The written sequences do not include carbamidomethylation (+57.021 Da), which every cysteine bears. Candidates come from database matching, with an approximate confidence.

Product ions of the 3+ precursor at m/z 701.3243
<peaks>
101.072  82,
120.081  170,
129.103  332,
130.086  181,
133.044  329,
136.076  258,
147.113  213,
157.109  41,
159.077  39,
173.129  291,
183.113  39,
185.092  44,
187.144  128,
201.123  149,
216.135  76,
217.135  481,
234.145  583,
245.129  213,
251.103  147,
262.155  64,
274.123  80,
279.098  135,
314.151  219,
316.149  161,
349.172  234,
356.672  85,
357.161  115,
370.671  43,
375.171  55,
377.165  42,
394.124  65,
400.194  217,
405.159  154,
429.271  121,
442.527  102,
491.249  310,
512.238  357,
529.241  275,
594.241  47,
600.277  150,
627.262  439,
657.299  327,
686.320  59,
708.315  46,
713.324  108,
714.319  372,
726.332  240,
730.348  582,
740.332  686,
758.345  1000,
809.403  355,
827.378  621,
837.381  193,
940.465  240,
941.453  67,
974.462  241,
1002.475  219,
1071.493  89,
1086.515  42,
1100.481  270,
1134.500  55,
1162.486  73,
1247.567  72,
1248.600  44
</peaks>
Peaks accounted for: Q immonium (101.072), F immonium (120.081), y1-H2O (129.103), y1-NH3 (130.086), C(cam) immonium (133.044), Y immonium (136.076), y1 (147.113), int(GT) (159.077), int(TV-CO) (173.129), int(TV-H2O) (183.113), int(TV) (201.123), y2-H2O (216.135), int(PF-CO) (217.135), y2 (234.145), int(PF) (245.129), int(DY-CO) (251.103), int(CI) (274.123), int(DY) (279.098), int(TVD) (316.149), y3 (349.172), int(CIT-H2O) (357.161), b7-H2O^2 (370.671), int(CIT) (375.171), int(DYD) (394.124), b3 (400.194), int(PFC) (405.159), y4 (512.238), b4 (529.241), b5 (600.277), y5 (627.262), b6 (657.299), y6-H2O (708.315), y6 (726.332), a7 (730.348), b7-H2O (740.332), b7 (758.345), y7 (827.378), b8-H2O (837.381), y8 (940.465), b9 (1002.475), y9 (1100.481), a10 (1134.500), b10 (1162.486), y10 (1247.567)
Possible peptides:
1) RQDEAGTPFCITVDYDSK - 99%
Elemental formula: C89H136N24O33S
Bond coverage: 15 of 17
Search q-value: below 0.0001
Measured neutral mass: 2100.951 Da
Order not shown by the fragments: R1-D3

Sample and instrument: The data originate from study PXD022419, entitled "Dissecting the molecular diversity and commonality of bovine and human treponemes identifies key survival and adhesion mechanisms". The peptides come from proteins digested with trypsin. The spectra were recorded on Q Exactive.